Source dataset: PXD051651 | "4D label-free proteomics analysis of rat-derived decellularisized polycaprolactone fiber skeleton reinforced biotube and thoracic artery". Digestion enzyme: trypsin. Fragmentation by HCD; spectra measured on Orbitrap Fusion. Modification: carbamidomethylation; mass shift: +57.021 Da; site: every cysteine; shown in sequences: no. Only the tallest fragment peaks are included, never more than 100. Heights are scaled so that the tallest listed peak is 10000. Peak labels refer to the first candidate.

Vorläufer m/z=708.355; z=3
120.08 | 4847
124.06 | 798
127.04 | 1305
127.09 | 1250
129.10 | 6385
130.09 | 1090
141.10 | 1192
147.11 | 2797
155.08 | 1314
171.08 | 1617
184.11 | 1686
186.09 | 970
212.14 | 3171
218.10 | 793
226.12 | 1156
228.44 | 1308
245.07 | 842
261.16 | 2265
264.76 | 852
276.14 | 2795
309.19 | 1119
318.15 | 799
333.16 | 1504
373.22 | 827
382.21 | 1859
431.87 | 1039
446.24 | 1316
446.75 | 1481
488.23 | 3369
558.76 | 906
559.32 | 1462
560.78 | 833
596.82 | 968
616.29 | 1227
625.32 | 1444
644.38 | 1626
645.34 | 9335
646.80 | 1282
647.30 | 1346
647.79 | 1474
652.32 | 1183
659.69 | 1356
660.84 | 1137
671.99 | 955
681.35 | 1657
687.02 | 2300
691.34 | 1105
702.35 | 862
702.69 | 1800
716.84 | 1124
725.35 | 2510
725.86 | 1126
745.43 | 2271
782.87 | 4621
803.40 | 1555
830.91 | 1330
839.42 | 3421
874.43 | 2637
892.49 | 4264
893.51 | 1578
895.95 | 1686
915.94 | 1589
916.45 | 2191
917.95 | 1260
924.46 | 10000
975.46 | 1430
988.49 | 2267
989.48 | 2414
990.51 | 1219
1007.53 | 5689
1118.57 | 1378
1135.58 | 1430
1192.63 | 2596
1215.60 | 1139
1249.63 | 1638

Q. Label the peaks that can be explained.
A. 120.08 = imm. F, 129.10 = y1-H2O, 130.09 = y1-NH3, 147.11 = y1, 186.09 = AN internal, 212.14 = b2-CH4SO, 261.16 = y2, 276.14 = b2, 333.16 = b3, 373.22 = y6++, 446.24 = b4, 446.75 = y7++, 558.76 = b10++, 559.32 = b5, 616.29 = b11++, 625.32 = y10++, 644.38 = y5, 652.32 = y11-NH3++, 660.84 = y11++, 687.02 = p-CH4SO+++, 702.35 = p-H2O+++, 702.69 = p-NH3+++, 716.84 = y12-NH3++, 725.35 = y12++, 745.43 = y6, 782.87 = y13++, 803.40 = b7, 830.91 = y14-NH3++, 839.42 = y14++, 874.43 = b8, 892.49 = y7, 895.95 = y15++, 915.94 = y16-NH3++, 916.45 = y16-NH3++ isotope, 924.46 = y16++, 988.49 = b9, 989.48 = b9 isotope, 990.51 = y8-NH3, 1007.53 = y8, 1118.57 = y9-NH3, 1135.58 = y9, 1249.63 = y10

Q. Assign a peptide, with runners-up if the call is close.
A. M[+15.9949]KGLIDEANQDFTNRINK
Match confidence: 99%
Next best: nothing close

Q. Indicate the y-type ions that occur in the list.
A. y1, y2, y5, y6, y7, y8, y9, y10, y11, y12, y13, y14, y15 and y16.

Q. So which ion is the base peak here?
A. m/z 924.46 is labelled y16++, which refers to the last 16 residues (GLIDEANQDFTNRINK), charge 2+.

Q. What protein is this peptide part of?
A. Fibrinogen alpha chain (Fga, P06399), residues 71 to 88.